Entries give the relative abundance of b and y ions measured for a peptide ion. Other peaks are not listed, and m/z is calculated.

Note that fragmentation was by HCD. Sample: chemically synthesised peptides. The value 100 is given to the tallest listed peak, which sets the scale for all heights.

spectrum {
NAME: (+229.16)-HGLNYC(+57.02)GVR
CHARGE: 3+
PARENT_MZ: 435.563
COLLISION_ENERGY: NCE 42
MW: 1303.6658
│ M/Z │ int │ annotation │
│ 175.119 │ 57 │ y1 │
│ 184.118 │ 93 │ b1++ │
│ 212.629 │ 20 │ b2++ │
│ 269.171 │ 4 │ b3++ │
│ 274.187 │ 7 │ y2 │
│ 326.192 │ 8 │ b4++ │
│ 331.209 │ 48 │ y3 │
│ 367.229 │ 48 │ b1 │
│ 407.724 │ 2 │ b5++ │
│ 424.251 │ 100 │ b2 │
│ 491.239 │ 34 │ y4 │
│ 537.335 │ 19 │ b3 │
│ 651.378 │ 15 │ b4 │
│ 654.303 │ 12 │ y5 │
│ 768.346 │ 6 │ y6 │
│ 814.441 │ 1 │ b5 │
}

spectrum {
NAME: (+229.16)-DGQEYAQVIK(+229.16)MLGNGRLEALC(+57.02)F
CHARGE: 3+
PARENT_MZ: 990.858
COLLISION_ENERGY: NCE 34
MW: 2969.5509
│ M/Z │ int │ annotation │
│ 166.086 │ 6 │ y1 │
│ 326.117 │ 58 │ y2 │
│ 345.197 │ 83 │ b1 │
│ 402.219 │ 18 │ b2 │
│ 439.201 │ 4 │ y3 │
│ 530.277 │ 35 │ b3 │
│ 659.320 │ 74 │ b4 │
│ 795.948 │ 100 │ b10++ │
│ 822.383 │ 44 │ b5 │
│ 861.468 │ 46 │ b11++ │
│ 869.471 │ 21 │ y13++ │
│ 893.420 │ 39 │ b6 │
│ 918.010 │ 41 │ b12++ │
│ 926.013 │ 16 │ y14++ │
│ 946.521 │ 13 │ b13++ │
│ 965.487 │ 15 │ y8 │
│ 975.547 │ 13 │ y15++ │
│ 1003.543 │ 12 │ b14++ │
│ 1021.479 │ 51 │ b7 │
│ 1032.053 │ 6 │ b15++ │
│ 1039.576 │ 6 │ y16++ │
│ 1075.095 │ 8 │ y17++ │
│ 1079.530 │ 8 │ y9 │
│ 1110.104 │ 3 │ b16++ │
│ 1120.547 │ 28 │ b8 │
│ 1136.552 │ 36 │ y10 │
│ 1156.626 │ 10 │ y18++ │
│ 1221.148 │ 7 │ y19++ │
│ 1231.167 │ 7 │ b18++ │
│ 1233.631 │ 16 │ b9 │
│ 1249.636 │ 23 │ y11 │
│ 1266.686 │ 5 │ b19++ │
│ 1313.688 │ 15 │ y21++ │
│ 1323.228 │ 5 │ b20++ │
│ 1380.676 │ 23 │ y12 │
│ 1737.934 │ 9 │ y13 │
│ 1851.018 │ 4 │ y14 │
}

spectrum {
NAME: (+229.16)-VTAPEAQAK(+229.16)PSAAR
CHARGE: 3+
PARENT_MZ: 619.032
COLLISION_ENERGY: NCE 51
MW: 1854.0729
│ M/Z │ int │ annotation │
│ 175.119 │ 100 │ y1 │
│ 246.156 │ 9 │ y2 │
│ 317.193 │ 10 │ y3 │
│ 329.239 │ 86 │ b1 │
│ 404.225 │ 7 │ y4 │
│ 430.286 │ 94 │ b2 │
│ 501.323 │ 88 │ b3 │
│ 564.838 │ 3 │ y9++ │
│ 598.376 │ 4 │ b4 │
│ 677.886 │ 4 │ y11++ │
│ 727.419 │ 38 │ b5 │
│ 798.456 │ 12 │ b6 │
│ 858.536 │ 6 │ y6 │
│ 926.514 │ 8 │ b7 │
│ 929.573 │ 6 │ y7 │
│ 997.552 │ 4 │ b8 │
│ 1057.632 │ 2 │ y8 │
│ 1128.669 │ 7 │ y9 │
│ 1354.764 │ 6 │ y11 │
}

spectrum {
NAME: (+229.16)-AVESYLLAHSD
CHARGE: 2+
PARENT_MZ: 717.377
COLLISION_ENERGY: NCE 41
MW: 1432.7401
│ M/Z │ int │ annotation │
│ 221.077 │ 2 │ y2 │
│ 301.207 │ 16 │ b1 │
│ 358.136 │ 16 │ y3 │
│ 400.276 │ 15 │ b2 │
│ 429.173 │ 3 │ y4 │
│ 529.318 │ 27 │ b3 │
│ 616.350 │ 59 │ b4 │
│ 779.414 │ 100 │ b5 │
│ 892.498 │ 74 │ b6 │
│ 1005.582 │ 22 │ b7 │
│ 1076.619 │ 7 │ b8 │
}

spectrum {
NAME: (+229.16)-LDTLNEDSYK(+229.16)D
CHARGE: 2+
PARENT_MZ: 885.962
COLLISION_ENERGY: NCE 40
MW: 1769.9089
│ M/Z │ int │ annotation │
│ 343.254 │ 32 │ b1 │
│ 458.281 │ 100 │ b2 │
│ 491.303 │ 26 │ y2 │
│ 559.329 │ 37 │ b3 │
│ 654.366 │ 11 │ y3 │
│ 672.413 │ 16 │ b4 │
│ 741.398 │ 32 │ y4 │
│ 786.456 │ 13 │ b5 │
│ 819.443 │ 1 │ b10++ │
│ 856.425 │ 7 │ y5 │
│ 915.498 │ 6 │ b6 │
│ 985.468 │ 5 │ y6 │
│ 1030.525 │ 18 │ b7 │
│ 1099.510 │ 8 │ y7 │
│ 1117.557 │ 5 │ b8 │
│ 1212.595 │ 3 │ y8 │
│ 1280.621 │ 2 │ b9 │
│ 1313.642 │ 4 │ y9 │
│ 1428.669 │ 2 │ y10 │
}

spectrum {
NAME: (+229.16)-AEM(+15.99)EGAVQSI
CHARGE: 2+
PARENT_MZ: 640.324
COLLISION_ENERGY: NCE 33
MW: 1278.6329
│ M/Z │ int │ annotation │
│ 132.102 │ 14 │ y1 │
│ 219.134 │ 29 │ y2 │
│ 301.207 │ 2 │ b1 │
│ 347.193 │ 11 │ y3 │
│ 430.250 │ 4 │ b2 │
│ 446.261 │ 1 │ y4 │
│ 577.285 │ 5 │ b3 │
│ 706.328 │ 5 │ b4 │
│ 763.349 │ 25 │ b5 │
│ 834.386 │ 100 │ b6 │
│ 933.455 │ 53 │ b7 │
│ 1061.513 │ 12 │ b8 │
│ 1148.546 │ 1 │ b9 │
}

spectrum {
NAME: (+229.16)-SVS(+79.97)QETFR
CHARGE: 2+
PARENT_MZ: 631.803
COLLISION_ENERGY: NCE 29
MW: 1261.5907
│ M/Z │ int │ annotation │
│ 175.119 │ 100 │ y1 │
│ 317.202 │ 30 │ b1 │
│ 322.187 │ 36 │ y2 │
│ 416.271 │ 31 │ b2 │
│ 423.235 │ 90 │ y3 │
│ 552.278 │ 21 │ y4 │
│ 680.336 │ 76 │ y5 │
│ 840.370 │ 23 │ b5 │
}

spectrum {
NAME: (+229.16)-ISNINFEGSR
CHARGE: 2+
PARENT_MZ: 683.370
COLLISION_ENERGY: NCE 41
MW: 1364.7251
│ M/Z │ int │ annotation │
│ 175.119 │ 63 │ y1 │
│ 262.151 │ 7 │ y2 │
│ 298.145 │ 2 │ y5++ │
│ 319.172 │ 80 │ y3 │
│ 343.254 │ 42 │ b1 │
│ 430.286 │ 29 │ b2 │
│ 448.215 │ 10 │ y4 │
│ 544.329 │ 100 │ b3 │
│ 595.283 │ 14 │ y5 │
│ 657.413 │ 39 │ b4 │
│ 709.326 │ 13 │ y6 │
│ 771.456 │ 56 │ b5 │
│ 822.410 │ 9 │ y7 │
│ 918.525 │ 9 │ b6 │
│ 936.453 │ 8 │ y8 │
│ 1023.485 │ 36 │ y9 │
│ 1047.567 │ 6 │ b7 │
│ 1104.589 │ 2 │ b8 │
}

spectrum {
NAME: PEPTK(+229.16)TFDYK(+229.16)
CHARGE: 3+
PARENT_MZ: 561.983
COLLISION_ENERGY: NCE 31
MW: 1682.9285
│ M/Z │ int │ annotation │
│ 227.103 │ 24 │ b2 │
│ 376.276 │ 9 │ y1 │
│ 391.734 │ 3 │ b5++ │
│ 442.258 │ 2 │ b6++ │
│ 515.792 │ 2 │ b7++ │
│ 539.339 │ 20 │ y2 │
│ 573.306 │ 2 │ b8++ │
│ 630.374 │ 8 │ y6++ │
│ 654.366 │ 23 │ y3 │
│ 680.897 │ 10 │ y7++ │
│ 729.424 │ 100 │ y8++ │
│ 793.945 │ 8 │ y9++ │
│ 801.434 │ 8 │ y4 │
│ 902.482 │ 9 │ y5 │
}